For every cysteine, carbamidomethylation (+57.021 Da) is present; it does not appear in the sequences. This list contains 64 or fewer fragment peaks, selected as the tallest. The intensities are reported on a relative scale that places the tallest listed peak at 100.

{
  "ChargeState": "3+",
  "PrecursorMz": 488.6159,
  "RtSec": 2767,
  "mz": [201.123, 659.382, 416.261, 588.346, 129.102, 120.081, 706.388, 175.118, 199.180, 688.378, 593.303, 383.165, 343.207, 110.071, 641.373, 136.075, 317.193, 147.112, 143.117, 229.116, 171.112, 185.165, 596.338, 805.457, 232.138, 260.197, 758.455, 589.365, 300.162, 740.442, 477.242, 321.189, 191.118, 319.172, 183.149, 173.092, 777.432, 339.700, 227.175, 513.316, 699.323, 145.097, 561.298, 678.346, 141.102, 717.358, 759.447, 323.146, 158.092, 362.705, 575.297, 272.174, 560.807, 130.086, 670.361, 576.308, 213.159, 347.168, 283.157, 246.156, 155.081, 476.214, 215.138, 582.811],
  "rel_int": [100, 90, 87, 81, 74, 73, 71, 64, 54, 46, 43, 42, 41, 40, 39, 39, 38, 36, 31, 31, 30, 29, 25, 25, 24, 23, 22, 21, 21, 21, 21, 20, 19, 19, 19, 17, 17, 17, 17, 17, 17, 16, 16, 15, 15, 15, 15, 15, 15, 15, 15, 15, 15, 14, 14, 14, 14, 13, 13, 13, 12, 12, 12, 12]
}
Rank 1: SGHTPILVATAVAAR
Reliability: 99%
Also possible: n/a
Mods: none; Elemental formula: C64H110N20O19; Calculated mass: 1462.8256 Da; Precursor mass error: +0.2 ppm; Cleavages seen: 9 of 14; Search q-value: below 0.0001; Precursor neutral mass: 1462.826 Da
Fragment annotation: immonium H = 110.071 | int VA-CO = 143.117 | int AT-CO = 145.097 | int AT-H2O = 155.081 | y(1)-NH3+ = 158.092 | int VA = 171.112 | int AT = 173.092 | y(1)+ = 175.118 | int LV-CO = 185.165 | int IL-CO = 199.180 | int LV = 213.159 | int IL = 227.175 | y(2)+ = 246.156 | y(3)+ = 317.193 | y(7)-H2O++ = 321.189 | b(4)+ = 383.165 | y(4)+ = 416.261 | b(6)-H2O+ = 575.297 | y(6)+ = 588.346 | b(6)+ = 593.303 | y(7)-H2O+ = 641.373 | y(7)+ = 659.382 | b(7)-H2O+ = 688.378 | b(7)+ = 706.388 | y(8)-H2O+ = 740.442 | y(8)+ = 758.455 | b(8)+ = 805.457

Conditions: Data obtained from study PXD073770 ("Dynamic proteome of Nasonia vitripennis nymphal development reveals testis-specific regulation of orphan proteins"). Sample species: Nasonia vitripennis. The digestion used trypsin. The instrument used was Q Exactive HF.